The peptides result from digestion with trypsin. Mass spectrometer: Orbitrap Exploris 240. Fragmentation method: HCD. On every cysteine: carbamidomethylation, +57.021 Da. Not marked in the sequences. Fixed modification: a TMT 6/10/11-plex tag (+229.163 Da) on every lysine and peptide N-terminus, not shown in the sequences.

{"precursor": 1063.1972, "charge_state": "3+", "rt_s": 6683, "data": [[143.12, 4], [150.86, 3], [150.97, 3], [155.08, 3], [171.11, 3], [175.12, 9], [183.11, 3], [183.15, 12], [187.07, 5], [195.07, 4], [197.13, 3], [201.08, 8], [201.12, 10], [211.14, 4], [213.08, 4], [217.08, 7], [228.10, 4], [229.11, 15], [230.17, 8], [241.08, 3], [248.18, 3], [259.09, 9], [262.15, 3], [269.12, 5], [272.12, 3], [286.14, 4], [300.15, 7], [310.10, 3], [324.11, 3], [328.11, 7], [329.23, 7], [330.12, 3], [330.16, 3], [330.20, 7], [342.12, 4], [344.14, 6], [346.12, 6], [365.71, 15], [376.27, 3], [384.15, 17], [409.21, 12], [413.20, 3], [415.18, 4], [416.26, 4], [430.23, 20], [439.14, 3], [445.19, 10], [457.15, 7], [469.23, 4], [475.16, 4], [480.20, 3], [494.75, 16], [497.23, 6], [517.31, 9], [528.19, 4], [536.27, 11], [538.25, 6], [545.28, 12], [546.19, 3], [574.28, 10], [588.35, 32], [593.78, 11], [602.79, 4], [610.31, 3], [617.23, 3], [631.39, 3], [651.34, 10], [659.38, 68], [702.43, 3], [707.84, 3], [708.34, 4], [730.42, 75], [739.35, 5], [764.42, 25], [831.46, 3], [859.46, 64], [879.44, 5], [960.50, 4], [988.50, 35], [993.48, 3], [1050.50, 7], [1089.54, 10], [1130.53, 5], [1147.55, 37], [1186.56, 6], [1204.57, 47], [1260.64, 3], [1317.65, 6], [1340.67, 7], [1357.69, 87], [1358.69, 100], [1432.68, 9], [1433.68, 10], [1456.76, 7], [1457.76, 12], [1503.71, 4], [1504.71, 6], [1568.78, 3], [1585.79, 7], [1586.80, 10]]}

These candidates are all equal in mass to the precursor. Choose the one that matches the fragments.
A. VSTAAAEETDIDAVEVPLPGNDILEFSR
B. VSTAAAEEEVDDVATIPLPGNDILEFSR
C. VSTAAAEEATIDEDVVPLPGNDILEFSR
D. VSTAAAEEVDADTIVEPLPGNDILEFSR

Option A. Matches among the b and y ions: 27 for A, 20 for B, 21 for C and 21 for D.

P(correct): 99%
Fragment matches:
int. AV-CO: 143.12
int. PG: 155.08
int. AV: 171.11
y1: 175.12
int. PL-CO: 183.15
int. DA: 187.07
int. VP: 197.13
int. AE: 201.08
int. DI-CO: 201.12
int. PL: 211.14
int. TD: 217.08
int. DI: 229.11
whole tag: 230.17
int. EE-H2O: 241.08
int. EE: 259.09
y2: 262.15
int. PGN: 269.12
int. AAE: 272.12
int. DAV: 286.14
int. IDA: 300.15
int. ETD-H2O: 328.11
b1: 329.23
int. AEE: 330.12
int. TDI: 330.16
int. DID: 344.14
int. ETD: 346.12
int. PGND: 384.15
y3: 409.21
int. DIDA: 415.18
b2: 416.26
int. TDID: 445.19
int. EETD: 475.16
int. PGNDI: 497.23
b3: 517.31
y4: 538.25
y10++: 574.28
b4: 588.35
int. PGNDIL: 610.31
a5: 631.39
y5: 651.34
b5: 659.38
a6: 702.43
b6: 730.42
y6: 764.42
a7: 831.46
b7: 859.46
y7: 879.44
a8: 960.50
b8: 988.50
y8: 993.48
y9: 1050.50
b9: 1089.54
y10-NH3: 1130.53
y10: 1147.55
b10-H2O: 1186.56
b10: 1204.57
y11: 1260.64
b11: 1317.65
y12-NH3: 1340.67
y12: 1357.69
y12 iso1: 1358.69
b12: 1432.68
b12 iso1: 1433.68
y13: 1456.76
y13 iso1: 1457.76
b13: 1503.71
b13 iso1: 1504.71
y14: 1585.79
y14 iso1: 1586.80